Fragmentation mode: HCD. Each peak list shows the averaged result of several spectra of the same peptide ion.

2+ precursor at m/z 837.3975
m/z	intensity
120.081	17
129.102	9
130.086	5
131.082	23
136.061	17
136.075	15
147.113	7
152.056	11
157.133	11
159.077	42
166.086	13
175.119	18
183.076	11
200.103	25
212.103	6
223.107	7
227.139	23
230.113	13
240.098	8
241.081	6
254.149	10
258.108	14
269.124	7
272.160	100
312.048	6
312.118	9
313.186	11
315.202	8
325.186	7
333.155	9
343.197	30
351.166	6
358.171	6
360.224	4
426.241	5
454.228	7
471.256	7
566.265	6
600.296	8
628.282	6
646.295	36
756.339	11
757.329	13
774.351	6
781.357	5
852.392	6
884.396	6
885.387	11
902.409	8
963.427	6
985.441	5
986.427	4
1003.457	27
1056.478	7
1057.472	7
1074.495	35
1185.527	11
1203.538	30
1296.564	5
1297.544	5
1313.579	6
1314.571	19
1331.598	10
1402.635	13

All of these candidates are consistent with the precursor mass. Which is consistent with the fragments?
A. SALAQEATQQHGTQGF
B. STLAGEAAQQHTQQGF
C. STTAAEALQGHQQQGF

Candidate A, SALAQEATQQHGTQGF.

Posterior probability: 0.99
Marked peaks: {"b(3)": 272.160, "b(2)": 159.077, "y(6)": 646.295, "y(10)": 1074.495, "y(11)": 1203.538, "b(4)": 343.197, "y(9)": 1003.457, "AQ internal": 200.103, "a(2)": 131.082, "y(12)-NH3": 1314.571, "imm F": 120.081, "QE internal": 258.108, "y(1)": 166.086, "TQ internal": 230.113, "y(13)": 1402.635, "y(7)-NH3": 757.329, "y(11)-H2O": 1185.527, "LAQ internal": 313.186, "y(8)-NH3": 885.387, "y(7)-H2O": 756.339, "y(12)": 1331.598, "b(3)-H2O": 254.149, "y(3)-H2O": 333.155, "b(6)": 600.296, "QE-H2O internal": 240.098, "a(4)": 315.202, "y(8)": 902.409, "b(5)-NH3": 454.228, "b(4)-H2O": 325.186, "y(2)": 223.107, "y(10)-NH3": 1057.472, "y(10)-H2O": 1056.478, "b(5)": 471.256, "TQ-H2O internal": 212.103, "y(12)-H2O": 1313.579, "TQQ internal": 358.171, "y(3)": 351.166, "y(6)-H2O": 628.282, "y(7)": 774.351, "y(8)-H2O": 884.396, "y(9)-H2O": 985.441, "y(9)-NH3": 986.427}